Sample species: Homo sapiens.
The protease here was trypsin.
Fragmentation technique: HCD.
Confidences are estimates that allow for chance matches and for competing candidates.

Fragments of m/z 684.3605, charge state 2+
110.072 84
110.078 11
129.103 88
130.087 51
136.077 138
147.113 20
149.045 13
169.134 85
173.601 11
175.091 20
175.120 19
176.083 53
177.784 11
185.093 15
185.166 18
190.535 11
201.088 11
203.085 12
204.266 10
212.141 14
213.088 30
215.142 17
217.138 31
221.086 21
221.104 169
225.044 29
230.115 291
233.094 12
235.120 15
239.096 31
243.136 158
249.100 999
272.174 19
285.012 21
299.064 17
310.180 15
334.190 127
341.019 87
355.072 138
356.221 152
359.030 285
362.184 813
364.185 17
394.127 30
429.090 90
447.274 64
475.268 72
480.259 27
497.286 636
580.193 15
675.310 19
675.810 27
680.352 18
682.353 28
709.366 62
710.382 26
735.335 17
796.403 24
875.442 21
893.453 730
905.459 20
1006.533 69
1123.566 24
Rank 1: (-17.03)-QHILPSPDGPAPR
Conf.: 0.99
Mods: cyclisation to pyroglutamate on the N-terminus
Formula: C61H94N18O18
Calculated mass: 1366.6993 Da
Explained intensity: 64%
Bond coverage: 8 of 12
From protein: DAP3-binding cell death enhancer 1 (DELE1, Q14154)
Protein positions: 141-153
Neutral mass: 1366.706 Da
Residues the ladder does not order: Q1-H2, P7-D8, G9-A11
Peak identities:
ion	m/z
y1	175.120
y2	272.174
y5	497.286
y7	709.366
y8	796.403
y9	893.453
y10	1006.533
b2	249.100
b3	362.184
b4	475.268
y5-NH3	480.259
y9-H2O	875.442
a2	221.104
a3	334.190
a4	447.274
int. PS	185.093
int. PD	213.088
imm. H	110.072